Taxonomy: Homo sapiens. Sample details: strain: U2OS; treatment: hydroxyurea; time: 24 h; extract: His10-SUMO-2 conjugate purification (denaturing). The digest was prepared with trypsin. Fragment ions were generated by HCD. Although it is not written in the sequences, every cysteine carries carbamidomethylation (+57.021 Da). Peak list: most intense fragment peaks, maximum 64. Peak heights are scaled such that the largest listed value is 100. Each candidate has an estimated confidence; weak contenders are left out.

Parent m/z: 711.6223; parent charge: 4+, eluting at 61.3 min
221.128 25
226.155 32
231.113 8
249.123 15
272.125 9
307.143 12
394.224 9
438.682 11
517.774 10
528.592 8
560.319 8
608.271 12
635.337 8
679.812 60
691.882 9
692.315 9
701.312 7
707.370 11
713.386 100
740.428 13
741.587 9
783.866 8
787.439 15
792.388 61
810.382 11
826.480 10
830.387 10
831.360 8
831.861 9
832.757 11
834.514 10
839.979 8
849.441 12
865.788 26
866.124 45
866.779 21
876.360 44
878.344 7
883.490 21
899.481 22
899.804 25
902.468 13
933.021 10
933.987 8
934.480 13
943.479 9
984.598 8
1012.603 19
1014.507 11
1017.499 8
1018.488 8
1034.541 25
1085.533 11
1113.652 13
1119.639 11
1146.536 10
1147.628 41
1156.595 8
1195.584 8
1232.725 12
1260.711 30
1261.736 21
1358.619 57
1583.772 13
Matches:
1) FTVTRPFQGLIPKPDEDDANRLGEK (prob. 0.99)
Modifications: none
Formula: C126H199N35O40
Monoisotopic mass: 2842.4614 Da
Share of listed intensity explained: 50%
Bonds covered: 12 of 24
Species: Homo sapiens
Measured neutral mass: 2842.460 Da
Residues whose order the peaks leave open: T4-Q8, P12-K13, P14-D15, A19-K25
What each peak is: y7 (787.439); y7²⁺ (394.224); y8 (902.468); y9 (1017.499); y10 (1146.536); y12 (1358.619); y12²⁺ (679.812); y14 (1583.772); y14²⁺ (792.388); y14³⁺ (528.592); y17²⁺ (933.987); y22³⁺ (832.757); y23³⁺ (865.788); y24³⁺ (899.481); b2 (249.123); b9 (1034.541); b9²⁺ (517.774); b10 (1147.628); b11 (1260.711); y14-NH3²⁺ (783.866); b2-H2O (231.113); a2 (221.128); precursor-NH3⁴⁺ (707.370); PK internal (226.155); y23³⁺ iso1 (866.124)